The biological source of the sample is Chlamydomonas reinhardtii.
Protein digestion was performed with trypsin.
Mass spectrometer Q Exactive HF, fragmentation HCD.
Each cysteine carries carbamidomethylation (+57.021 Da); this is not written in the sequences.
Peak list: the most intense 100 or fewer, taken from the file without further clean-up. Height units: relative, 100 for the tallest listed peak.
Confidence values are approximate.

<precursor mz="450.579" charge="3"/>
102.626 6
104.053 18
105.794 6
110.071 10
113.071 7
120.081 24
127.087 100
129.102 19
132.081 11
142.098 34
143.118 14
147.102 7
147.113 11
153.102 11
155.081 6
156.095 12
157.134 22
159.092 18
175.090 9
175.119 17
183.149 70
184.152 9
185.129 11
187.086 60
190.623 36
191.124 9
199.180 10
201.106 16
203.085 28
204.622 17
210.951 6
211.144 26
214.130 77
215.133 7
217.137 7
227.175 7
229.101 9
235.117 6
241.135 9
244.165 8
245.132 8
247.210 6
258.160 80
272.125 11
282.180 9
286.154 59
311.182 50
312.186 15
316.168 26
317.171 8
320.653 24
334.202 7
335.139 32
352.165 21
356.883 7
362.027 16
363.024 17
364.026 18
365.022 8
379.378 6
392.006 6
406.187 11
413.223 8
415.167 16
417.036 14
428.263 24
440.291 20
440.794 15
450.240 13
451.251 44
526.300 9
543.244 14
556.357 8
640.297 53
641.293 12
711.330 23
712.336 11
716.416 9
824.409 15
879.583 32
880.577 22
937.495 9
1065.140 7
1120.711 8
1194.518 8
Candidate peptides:
#1 PLAMLLAPHCAR (very high)
Molecular formula: C59H100N18O14S2; Matched intensity: 23%; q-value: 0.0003; Neutral mass: 1348.715 Da
Peak identities: {"175.119": "y1", "406.187": "y3", "543.244": "y4", "272.125": "y4^2", "640.297": "y5", "320.653": "y5^2", "711.330": "y6", "824.409": "y7", "937.495": "y8", "211.144": "b2", "282.180": "b3", "413.223": "b4", "526.300": "b5", "183.149": "a2", "316.168": "int LAM", "104.053": "Imm-M", "110.071": "Imm-H", "184.152": "a2 iso1", "317.171": "int LAM iso1", "712.336": "y6 iso1"}